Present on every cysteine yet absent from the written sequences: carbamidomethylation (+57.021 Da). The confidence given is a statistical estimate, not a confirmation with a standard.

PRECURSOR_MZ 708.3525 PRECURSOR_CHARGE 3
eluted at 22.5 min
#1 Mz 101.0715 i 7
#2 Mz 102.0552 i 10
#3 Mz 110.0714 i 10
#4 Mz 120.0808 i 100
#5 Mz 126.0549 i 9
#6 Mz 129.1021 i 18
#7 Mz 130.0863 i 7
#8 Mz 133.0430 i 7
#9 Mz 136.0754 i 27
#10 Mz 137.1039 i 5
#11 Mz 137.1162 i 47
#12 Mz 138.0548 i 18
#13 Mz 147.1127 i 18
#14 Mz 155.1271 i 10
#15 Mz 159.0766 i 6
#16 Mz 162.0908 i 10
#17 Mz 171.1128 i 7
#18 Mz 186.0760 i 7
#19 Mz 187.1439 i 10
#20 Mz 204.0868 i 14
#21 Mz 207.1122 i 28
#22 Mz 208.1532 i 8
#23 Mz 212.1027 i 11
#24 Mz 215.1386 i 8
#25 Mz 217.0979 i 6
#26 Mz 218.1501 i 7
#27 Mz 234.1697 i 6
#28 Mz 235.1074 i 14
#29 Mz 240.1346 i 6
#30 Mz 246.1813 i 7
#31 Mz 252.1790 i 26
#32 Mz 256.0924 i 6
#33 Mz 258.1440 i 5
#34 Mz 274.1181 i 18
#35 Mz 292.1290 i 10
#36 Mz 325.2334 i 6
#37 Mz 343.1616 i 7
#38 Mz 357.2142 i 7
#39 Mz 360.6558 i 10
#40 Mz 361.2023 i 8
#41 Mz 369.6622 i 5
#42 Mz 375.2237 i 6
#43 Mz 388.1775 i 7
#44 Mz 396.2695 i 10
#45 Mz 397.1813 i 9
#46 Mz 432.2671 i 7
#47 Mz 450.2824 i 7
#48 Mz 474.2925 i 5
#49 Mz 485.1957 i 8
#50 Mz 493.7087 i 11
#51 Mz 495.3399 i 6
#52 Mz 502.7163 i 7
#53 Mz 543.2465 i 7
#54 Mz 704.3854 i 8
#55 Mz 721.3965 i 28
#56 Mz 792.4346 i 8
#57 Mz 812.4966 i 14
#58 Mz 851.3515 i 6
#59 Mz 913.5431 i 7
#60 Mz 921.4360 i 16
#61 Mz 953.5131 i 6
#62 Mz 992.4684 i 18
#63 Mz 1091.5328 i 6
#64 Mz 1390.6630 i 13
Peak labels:
155.1271	y1
252.1790	y2
450.2824	y4
721.3965	y7
361.2023	y7^2+
792.4346	y8
1390.6630	y14
235.1074	b2
292.1290	b3
137.1162	y1-H2O
234.1697	y2-H2O
432.2671	y4-H2O
217.0979	b2-H2O
274.1181	b3-H2O
207.1122	a2
343.1616	internal-APSS
102.0552	immonium E
120.0808	immonium F
Proposed peptide: FSGFSAK(+8)PNNSGEAPSSPTPK(+8)
Estimated confidence: strong
Theoretical neutral mass: 2122.0302 Da | Matched intensity: 46% | Bonds covered: 8 of 20 | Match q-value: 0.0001 | Order taken from the database: F1-S2, F4-K7, P8-E13, P15-S17, P18-T19

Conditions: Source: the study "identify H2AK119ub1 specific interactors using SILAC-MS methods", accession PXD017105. The sample was prepared from Homo sapiens. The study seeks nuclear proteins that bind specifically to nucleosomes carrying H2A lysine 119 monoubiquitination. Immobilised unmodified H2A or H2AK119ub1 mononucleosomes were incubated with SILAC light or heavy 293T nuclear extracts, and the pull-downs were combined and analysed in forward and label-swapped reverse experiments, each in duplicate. Conditions of this sample: strain: HEK293T; material: nuclear extract pull-down; extract: mononucleosome pull-down, in-gel digest; bait: H2AK119ub1 mononucleosome and unmodified H2A mononucleosome mixed. Digestion was done with trypsin. How were the spectra acquired? On Q Exactive, using HCD.